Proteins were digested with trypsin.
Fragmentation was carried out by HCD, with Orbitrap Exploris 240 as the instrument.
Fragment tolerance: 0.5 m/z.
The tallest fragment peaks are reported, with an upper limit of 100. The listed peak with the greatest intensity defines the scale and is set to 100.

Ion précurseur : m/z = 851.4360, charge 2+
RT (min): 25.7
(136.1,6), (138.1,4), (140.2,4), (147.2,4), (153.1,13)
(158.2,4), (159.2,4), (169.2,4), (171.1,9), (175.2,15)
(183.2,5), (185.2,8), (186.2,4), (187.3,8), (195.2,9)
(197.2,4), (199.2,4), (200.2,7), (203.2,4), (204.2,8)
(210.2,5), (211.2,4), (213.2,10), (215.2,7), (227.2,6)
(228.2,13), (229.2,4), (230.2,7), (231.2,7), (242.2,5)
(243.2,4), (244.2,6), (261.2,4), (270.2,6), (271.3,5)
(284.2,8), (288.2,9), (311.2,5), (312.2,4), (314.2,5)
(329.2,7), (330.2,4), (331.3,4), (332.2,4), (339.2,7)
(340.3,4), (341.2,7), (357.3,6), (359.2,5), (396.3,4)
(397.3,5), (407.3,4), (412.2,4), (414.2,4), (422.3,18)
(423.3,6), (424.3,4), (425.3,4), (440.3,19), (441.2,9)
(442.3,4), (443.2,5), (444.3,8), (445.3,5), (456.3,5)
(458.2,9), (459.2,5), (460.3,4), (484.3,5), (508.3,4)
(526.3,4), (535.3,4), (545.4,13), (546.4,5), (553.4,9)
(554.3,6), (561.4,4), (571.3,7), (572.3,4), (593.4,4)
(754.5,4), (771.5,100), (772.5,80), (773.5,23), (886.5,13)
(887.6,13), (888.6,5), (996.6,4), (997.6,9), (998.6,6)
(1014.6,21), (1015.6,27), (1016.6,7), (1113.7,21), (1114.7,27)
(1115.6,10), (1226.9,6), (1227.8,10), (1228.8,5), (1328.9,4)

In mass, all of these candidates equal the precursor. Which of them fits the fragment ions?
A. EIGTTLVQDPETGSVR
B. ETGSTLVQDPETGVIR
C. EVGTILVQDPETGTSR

ETGSTLVQDPETGVIR, listed as B.

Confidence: 0.99
Peaks accounted for:
- 158.2: y1-NH3
- 175.2: y1
- 203.2: a2
- 213.2: b2-H2O
- 231.2: b2
- 288.2: b3 or y2
- 357.3: b4-H2O
- 444.3: y4
- 458.2: b5-H2O
- 545.4: y5
- 546.4: y5 M+1
- 561.4: a6
- 571.3: b6-H2O
- 572.3: b6-H2O M+1
- 754.5: y7-NH3
- 771.5: y7
- 886.5: y8
- 996.6: y9-H2O
- 997.6: y9-NH3
- 998.6: y9-NH3 M+1
- 1014.6: y9
- 1113.7: y10
- 1226.9: y11